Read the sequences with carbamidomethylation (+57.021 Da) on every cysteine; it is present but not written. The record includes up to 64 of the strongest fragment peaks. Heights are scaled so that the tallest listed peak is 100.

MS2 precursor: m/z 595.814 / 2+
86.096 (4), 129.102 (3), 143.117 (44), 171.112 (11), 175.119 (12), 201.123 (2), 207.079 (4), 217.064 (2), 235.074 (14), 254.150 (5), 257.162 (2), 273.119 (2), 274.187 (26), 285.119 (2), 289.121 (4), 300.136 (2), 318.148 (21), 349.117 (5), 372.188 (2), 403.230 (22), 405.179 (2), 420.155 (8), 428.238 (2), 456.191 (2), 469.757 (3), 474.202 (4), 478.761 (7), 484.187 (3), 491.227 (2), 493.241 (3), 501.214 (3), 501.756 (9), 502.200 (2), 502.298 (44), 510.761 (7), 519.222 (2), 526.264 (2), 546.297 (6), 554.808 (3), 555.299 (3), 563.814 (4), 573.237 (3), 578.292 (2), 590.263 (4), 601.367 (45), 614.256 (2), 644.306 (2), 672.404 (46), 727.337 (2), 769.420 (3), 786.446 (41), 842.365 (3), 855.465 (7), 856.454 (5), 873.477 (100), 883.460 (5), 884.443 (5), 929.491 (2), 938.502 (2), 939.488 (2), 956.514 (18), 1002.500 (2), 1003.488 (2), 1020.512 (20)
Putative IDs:
- GIM[+15.9949]SNAVVEVR	0.99
Modified residues: oxidation on M3; Elemental formula: C49H87N15O17S; Cleavages seen: 9 of 10; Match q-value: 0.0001; Observed mass: 1189.613 Da; Residues whose order the peaks leave open: G1-I2
Peak labels: y1 (175.119); y2 (274.187); y3 (403.230); y4 (502.298); y5 (601.367); y6 (672.404); y7 (786.446); y8 (873.477); y9 (1020.512); y9^2+ (510.761); b2 (171.112); b3 (318.148); b4 (405.179); b5 (519.222); b6 (590.263); y2-NH3 (257.162); y7-NH3 (769.420); y8-H2O (855.465); y8-NH3 (856.454); y8-H2O^2+ (428.238); y9-CH4SO (956.514); y9-H2O (1002.500); y9-NH3 (1003.488); y9-CH4SO^2+ (478.761); y9-H2O^2+ (501.756); b3-CH4SO (254.150); b3-H2O (300.136); b5-H2O (501.214); b5-NH3 (502.200); b6-CH4SO (526.264); b6-NH3 (573.237); a2 (143.117); a5 (491.227); precursor-CH4SO^2+ (563.814); int M[+15.9949]S-CO (207.079); int M[+15.9949]S-H2O (217.064); int M[+15.9949]S (235.074); int SNA (273.119); int M[+15.9949]SN (349.117); int SNAV (372.188); int M[+15.9949]SNA (420.155); immonium L/I (86.096)

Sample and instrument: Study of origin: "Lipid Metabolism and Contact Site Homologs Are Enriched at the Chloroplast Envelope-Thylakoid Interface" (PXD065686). Sample: Lathyrus oleraceus. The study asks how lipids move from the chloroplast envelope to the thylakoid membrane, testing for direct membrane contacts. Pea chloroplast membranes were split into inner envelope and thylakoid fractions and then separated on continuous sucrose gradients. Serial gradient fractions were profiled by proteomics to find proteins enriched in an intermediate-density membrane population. Conditions of this sample: material: chloroplast membrane fraction; extract: sucrose gradient membrane fraction, in-gel tryptic digest. Protease for the digest: trypsin. Which instrument? Orbitrap Eclipse.